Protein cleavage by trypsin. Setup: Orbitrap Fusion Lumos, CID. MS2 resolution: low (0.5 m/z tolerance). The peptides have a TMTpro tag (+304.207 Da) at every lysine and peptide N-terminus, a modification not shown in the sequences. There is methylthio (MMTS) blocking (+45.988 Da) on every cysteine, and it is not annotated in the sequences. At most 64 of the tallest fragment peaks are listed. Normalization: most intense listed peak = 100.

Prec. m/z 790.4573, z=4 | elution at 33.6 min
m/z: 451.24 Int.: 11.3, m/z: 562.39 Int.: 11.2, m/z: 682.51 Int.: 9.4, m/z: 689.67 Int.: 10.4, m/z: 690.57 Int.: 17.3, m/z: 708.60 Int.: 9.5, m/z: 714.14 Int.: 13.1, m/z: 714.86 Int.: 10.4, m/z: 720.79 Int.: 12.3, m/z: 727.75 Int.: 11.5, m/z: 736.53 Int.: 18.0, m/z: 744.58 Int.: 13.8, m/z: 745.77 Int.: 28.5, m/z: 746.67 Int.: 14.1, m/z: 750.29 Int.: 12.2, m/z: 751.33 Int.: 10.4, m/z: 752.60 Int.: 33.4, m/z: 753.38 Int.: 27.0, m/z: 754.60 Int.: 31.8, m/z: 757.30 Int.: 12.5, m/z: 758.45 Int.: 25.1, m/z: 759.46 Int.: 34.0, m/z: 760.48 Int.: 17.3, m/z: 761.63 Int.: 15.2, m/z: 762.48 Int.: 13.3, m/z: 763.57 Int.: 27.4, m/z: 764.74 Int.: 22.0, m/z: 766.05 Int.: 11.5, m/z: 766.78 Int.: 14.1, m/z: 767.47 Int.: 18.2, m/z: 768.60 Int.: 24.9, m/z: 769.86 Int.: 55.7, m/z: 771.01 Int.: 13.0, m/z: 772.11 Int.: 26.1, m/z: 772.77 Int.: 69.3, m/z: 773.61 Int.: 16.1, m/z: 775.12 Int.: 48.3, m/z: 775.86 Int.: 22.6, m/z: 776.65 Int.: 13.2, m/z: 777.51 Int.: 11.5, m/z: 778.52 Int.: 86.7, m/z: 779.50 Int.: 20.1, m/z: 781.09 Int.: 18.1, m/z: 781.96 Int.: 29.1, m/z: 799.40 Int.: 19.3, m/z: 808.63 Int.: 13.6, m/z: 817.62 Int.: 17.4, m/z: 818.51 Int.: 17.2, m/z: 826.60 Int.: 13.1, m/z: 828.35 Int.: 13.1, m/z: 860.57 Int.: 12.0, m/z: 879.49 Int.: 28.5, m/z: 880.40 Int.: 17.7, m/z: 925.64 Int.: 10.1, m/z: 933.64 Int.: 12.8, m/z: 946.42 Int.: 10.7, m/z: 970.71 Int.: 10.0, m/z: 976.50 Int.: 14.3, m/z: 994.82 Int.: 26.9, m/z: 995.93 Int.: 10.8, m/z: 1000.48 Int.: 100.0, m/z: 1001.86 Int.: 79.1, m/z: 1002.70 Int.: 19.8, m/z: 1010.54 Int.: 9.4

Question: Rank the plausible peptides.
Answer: EKEQQQQQQQQQQKK
Confidence in the match: confident, 99%

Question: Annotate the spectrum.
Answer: 451.24 y_1 +K | 826.60 y_8²⁺ | 690.57 b_6²⁺ | 754.60 b_7²⁺ +Q | 1010.54 b_11²⁺

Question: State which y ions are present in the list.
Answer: y1 and y8.